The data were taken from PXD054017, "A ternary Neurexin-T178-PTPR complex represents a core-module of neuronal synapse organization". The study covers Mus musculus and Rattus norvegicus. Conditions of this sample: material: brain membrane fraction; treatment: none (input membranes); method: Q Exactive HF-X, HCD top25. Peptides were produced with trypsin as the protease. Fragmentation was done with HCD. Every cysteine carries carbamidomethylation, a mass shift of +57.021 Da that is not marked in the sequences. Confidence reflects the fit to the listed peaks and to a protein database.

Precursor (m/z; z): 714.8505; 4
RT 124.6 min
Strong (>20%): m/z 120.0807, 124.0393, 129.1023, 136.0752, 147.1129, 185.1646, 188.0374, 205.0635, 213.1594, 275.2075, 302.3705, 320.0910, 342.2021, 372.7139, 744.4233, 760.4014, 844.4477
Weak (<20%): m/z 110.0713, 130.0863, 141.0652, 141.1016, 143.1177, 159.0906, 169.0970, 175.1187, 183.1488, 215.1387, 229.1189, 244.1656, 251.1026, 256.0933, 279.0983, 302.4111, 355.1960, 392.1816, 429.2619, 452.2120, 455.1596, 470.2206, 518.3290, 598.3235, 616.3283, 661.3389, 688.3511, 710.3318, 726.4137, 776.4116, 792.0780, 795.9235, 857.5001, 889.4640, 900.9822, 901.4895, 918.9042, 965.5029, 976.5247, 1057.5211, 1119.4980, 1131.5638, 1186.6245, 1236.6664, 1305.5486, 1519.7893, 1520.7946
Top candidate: GM[Oxidation]DYLFSQHDLSFLDDVIPEKDKK (0.90)
Elemental formula: C128H194N30O42S; Calculated mass: 2855.3688 Da; Cleavages seen: 10 of 23; Measured neutral mass: 2855.373 Da; Order not fixed by the main ion series: G1-M2, L5-F6, S7-L14, D15-V17, P19-E20, K21-D22
Matched peaks: 110.07 imm. H | 120.08 imm. F | 129.10 y1-H2O | 130.09 y1-NH3 | 136.08 imm. Y | 141.07 b2-CH4SO | 147.11 y1 | 205.06 b2 | 256.09 b3-CH4SO | 275.21 y2 | 320.09 b3 | 355.20 int(PEK) | 372.71 y6 2+ | 392.18 int(DYL) | 429.26 y7 2+ | 470.22 int(PEKD) | 518.33 y4 | 598.32 int(PEKDK) | 710.33 prec-H2O 4+ | 726.41 y6-H2O | 744.42 y6 | 792.08 y20 3+ | 857.50 y7 | 1057.52 y18 2+ | 1186.62 y10 | 1305.55 b11-H2O